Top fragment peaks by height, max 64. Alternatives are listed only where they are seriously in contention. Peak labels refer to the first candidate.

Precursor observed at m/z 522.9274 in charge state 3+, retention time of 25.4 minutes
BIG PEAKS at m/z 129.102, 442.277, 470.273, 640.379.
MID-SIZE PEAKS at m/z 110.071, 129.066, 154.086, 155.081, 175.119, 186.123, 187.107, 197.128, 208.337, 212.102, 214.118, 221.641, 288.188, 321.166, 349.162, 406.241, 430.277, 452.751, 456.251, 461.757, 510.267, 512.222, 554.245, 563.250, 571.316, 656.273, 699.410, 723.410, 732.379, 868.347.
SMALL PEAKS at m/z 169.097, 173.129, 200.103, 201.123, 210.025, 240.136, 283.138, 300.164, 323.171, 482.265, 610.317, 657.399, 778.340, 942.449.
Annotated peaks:
175.12  y1
442.28  y4
221.64  y4²⁺
571.32  y5
699.41  y6
456.25  y8²⁺
212.10  b3
349.16  b4
512.22  b5
656.27  b7
868.35  b9
563.25  b11²⁺
554.25  b11-H2O²⁺
321.17  a4
110.07  immonium H
Interpretation: GGPHYGSPDKEPAVR, 0.99
Precursor error: +1.1 ppm | Explained intensity: 39% | From protein: FO synthase (fbiC, A0A9R0P3F5) | Protein positions: 207-221 | Taxon: Amycolatopsis mediterranei | Measured neutral mass: 1565.760 Da

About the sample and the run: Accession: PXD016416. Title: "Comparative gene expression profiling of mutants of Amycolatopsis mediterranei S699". This one is from Amycolatopsis mediterranei S699. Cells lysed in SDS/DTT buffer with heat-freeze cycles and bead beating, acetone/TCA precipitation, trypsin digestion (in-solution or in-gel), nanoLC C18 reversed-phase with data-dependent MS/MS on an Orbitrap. Recorded for this sample: material: cells. The sample was digested using trypsin. Recorded on Q Exactive.